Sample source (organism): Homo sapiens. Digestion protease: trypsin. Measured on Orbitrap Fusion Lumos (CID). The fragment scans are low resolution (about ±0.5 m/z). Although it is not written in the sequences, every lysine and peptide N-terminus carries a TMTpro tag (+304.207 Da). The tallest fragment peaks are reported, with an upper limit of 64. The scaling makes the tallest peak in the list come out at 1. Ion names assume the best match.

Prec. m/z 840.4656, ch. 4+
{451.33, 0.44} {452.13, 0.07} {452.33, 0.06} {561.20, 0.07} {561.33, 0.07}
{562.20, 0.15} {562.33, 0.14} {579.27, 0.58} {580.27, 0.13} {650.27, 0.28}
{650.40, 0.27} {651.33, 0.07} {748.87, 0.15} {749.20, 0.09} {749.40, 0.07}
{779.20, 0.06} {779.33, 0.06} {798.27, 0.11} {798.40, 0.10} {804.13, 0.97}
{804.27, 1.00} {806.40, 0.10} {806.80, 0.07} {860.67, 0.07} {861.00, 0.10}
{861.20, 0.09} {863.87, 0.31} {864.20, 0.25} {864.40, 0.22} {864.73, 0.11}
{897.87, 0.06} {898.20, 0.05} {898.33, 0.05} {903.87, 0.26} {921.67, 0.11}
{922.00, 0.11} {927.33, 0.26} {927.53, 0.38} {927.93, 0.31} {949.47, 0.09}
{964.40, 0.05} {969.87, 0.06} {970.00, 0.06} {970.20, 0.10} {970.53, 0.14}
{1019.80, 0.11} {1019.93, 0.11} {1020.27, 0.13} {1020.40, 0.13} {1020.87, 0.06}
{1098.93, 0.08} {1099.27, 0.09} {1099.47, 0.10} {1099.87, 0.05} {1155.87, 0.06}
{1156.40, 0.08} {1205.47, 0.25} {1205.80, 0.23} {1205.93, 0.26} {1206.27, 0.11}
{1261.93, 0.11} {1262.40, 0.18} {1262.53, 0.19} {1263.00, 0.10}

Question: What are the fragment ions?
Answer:
451.33 → y1
452.13 → y1 isotope
561.20 → y2-H2O
562.20 → y2-NH3
579.27 → y2
580.27 → y2 isotope
650.27 → y3
748.87 → b8^2+
779.33 → y4
806.40 → b9^2+
863.87 → b10^2+
864.40 → b5
949.47 → y6
1020.27 → b13^2+
1099.47 → b15^2+
1156.40 → b16^2+
1205.93 → b17^2+
1262.53 → b18^2+

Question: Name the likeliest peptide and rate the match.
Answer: NGFIQSLKDDPSQSANVLGEAQK
Assignment confidence: very high, 99%
Runners-up: n/a